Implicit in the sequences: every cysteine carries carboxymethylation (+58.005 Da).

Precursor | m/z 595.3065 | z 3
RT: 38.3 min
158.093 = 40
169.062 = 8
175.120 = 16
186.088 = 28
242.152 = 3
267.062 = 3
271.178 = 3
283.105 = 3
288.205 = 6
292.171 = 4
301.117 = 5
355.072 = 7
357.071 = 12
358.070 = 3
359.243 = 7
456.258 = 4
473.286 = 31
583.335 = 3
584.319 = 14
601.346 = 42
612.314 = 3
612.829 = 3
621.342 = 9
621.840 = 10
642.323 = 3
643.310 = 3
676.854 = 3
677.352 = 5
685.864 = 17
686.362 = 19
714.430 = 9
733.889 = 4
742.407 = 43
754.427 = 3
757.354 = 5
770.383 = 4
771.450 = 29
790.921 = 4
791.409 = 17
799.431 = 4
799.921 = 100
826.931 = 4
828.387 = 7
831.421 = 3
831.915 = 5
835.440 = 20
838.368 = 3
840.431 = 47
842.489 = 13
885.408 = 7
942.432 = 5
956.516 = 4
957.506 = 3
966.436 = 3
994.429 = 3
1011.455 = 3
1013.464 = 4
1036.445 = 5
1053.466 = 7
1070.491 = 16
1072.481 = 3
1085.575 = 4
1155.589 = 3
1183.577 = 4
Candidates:
1) NAN(deam)LERENAGLQNALR, 0.99
Modifications: deamidation on N3; Precursor mass error: +0.2 ppm; Share of listed intensity explained: 81%; Source protein: Paramyosin (MEDL_24660, A0A8S3RM96); Protein positions: 421-436; Organism: Mytilus edulis; Order not shown by the fragments: none
Identified fragments: a2 158.093 | b2-NH3 169.062 | y1 175.120 | b2 186.088 | internal-LQ 242.152 | y2-NH3 271.178 | b3-H2O 283.105 | y2 288.205 | b3 301.117 | y3 359.243 | y4-NH3 456.258 | y4 473.286 | y5-NH3 584.319 | y5 601.346 | y11-NH3 2+ 612.829 | y11 2+ 621.342 | y11 2+ 13C 621.840 | y12-H2O 2+ 676.854 | y12-NH3 2+ 677.352 | y12 2+ 685.864 | y12 2+ 13C 686.362 | y6 714.430 | y13-NH3 2+ 733.889 | y13 2+ 742.407 | y7-NH3 754.427 | y7 771.450 | y14-H2O 2+ 790.921 | y14-NH3 2+ 791.409 | y14 2+ 799.921 | y15-NH3 2+ 826.931 | b7 828.387 | y15 2+ 835.440 | y8 842.489 | b8 942.432 | b9 1013.464 | b10-NH3 1053.466 | b10 1070.491 | y10 1085.575 | a11 1155.589 | b11 1183.577

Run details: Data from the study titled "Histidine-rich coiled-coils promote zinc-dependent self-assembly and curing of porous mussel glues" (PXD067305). Sample organism: Mytilus edulis. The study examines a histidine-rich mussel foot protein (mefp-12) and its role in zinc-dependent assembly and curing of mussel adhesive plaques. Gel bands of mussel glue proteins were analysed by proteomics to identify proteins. Gel bands reduced with DTT, alkylated with iodoacetic acid, trypsin digested; nano-LC on Acclaim PepMap C18, 3 h 2-35% acetonitrile gradient; Orbitrap Fusion, MS1 120,000 resolution, HCD MS2 at top speed. The protease here was trypsin. For these measurements the instrument was Orbitrap Fusion.